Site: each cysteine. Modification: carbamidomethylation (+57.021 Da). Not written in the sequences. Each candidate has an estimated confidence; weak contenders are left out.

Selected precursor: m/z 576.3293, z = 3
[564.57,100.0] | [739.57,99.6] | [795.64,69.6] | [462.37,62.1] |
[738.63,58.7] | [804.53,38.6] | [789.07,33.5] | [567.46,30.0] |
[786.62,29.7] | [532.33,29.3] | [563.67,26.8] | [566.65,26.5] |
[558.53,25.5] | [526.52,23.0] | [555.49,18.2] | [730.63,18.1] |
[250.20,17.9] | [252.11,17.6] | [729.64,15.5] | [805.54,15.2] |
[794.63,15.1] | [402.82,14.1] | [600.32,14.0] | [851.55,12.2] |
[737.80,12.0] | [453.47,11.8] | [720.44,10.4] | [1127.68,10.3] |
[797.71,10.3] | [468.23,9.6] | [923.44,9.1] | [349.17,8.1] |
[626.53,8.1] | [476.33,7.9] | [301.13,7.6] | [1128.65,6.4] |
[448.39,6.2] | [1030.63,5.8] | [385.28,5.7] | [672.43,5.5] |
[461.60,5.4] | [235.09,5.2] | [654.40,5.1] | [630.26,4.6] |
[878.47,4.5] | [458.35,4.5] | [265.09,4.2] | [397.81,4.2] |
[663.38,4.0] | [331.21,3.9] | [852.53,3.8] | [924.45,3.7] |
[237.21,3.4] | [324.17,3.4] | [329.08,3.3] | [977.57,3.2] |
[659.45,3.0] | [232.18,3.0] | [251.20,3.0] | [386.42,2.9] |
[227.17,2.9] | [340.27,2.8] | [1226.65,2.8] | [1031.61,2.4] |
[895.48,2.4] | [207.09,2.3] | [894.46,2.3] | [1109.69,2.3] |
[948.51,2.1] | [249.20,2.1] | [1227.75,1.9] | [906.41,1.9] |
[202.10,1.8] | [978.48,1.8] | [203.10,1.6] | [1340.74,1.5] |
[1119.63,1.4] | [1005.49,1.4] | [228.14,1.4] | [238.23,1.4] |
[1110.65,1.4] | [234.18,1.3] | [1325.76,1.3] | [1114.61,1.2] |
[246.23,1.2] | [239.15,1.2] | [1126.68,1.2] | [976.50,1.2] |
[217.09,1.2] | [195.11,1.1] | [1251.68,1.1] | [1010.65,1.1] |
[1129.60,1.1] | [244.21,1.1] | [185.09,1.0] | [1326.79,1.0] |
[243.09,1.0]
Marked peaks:
y2-H2O	232.18
y2	250.20
b2	252.11
b6²⁺	349.17
b7²⁺	397.81
y7²⁺	402.82
b8-H2O²⁺	453.47
b8²⁺	462.37
b4	468.23
y4	476.33
b14³⁺	526.52
y10-H2O²⁺	555.49
y10²⁺	564.57
b5	600.32
b11²⁺	626.53
y13-H2O²⁺	729.64
b13-H2O²⁺	730.63
y13²⁺	738.63
b13²⁺	739.57
y14-H2O²⁺ or y7-H2O	786.62
b14²⁺	789.07
y14²⁺	795.64
y7	804.53
y7 isotope	805.54
b8	923.44
b8 isotope	924.45
y9	1030.63
y9 isotope	1031.61
y10-H2O	1109.69
y10-H2O isotope	1110.65
y10	1127.68
y10 isotope	1128.65
b11	1251.68
Peptide call: HNSEK(+4.03)PPEPVK(+4.03)PEVK(+4.03) (highly likely, 90%)
Molecular formula: C76H111[2H]12N21O24
Calculated mass: 1725.9803 Da
Intensity explained: 68%
Protein match: Cysteine and histidine-rich domain-containing protein 1 (CHORDC1, Q9UHD1)
Residues: 64-78
Species: Homo sapiens
Observed mass: 1725.966 Da
Order taken from the database: S3-E4, P9-K11, P12-E13

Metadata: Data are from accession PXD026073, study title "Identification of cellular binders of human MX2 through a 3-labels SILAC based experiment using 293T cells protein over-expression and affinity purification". Sample from Homo sapiens. Experimental condition: strain: 293T; material: cell lysate; extract: streptavidin affinity purification. Proteins were subjected to digestion with trypsin. The experiment used LTQ Orbitrap Velos as its mass spectrometer. Low-resolution MS/MS; allow 0.5 m/z on fragment masses.